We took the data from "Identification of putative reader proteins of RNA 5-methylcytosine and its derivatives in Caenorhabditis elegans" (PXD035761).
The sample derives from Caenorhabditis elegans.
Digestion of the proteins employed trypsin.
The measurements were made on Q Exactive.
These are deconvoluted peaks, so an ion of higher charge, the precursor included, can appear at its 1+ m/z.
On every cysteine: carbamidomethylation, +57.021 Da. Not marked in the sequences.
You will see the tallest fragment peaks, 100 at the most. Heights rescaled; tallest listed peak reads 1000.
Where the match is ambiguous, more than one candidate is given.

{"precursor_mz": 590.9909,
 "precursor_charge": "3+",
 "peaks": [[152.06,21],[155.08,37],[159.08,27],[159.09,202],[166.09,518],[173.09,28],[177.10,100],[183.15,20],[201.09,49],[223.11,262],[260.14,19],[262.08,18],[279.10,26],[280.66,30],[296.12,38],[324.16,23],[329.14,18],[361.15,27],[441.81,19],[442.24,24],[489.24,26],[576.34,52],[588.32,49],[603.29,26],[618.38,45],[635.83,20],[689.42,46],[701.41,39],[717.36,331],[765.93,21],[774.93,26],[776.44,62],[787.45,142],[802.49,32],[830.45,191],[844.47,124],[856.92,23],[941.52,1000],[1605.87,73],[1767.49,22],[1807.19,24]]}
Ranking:
- KVTCVELPGPRPLTGF (confidence 99%)
Modified residues: only the fixed ones; Molecular formula: C80H131N21O22S; Calculated monoisotopic mass: 1769.9498 Da; Matched intensity: 75%; Bond coverage: 9 of 15; From protein: DUF4362 domain-containing protein (y62h9a.4, Q9XWT4); Observed mass: 1769.951 Da; Residues the ladder does not order: K1-C4, P10-L13
Peak identities: internal PG 155.08 | y1 166.09 | y2 223.11 | internal TC 262.08 | y3 324.16 | internal VTC 361.15 | b4 489.24 | b5 588.32 | internal PGPRPL 618.38 | b6 717.36 | b14-18^2 765.93 | b14^2 774.93 | y7 787.45 | b7 830.45 | y8 844.47 | y9 941.52 | b15 1605.87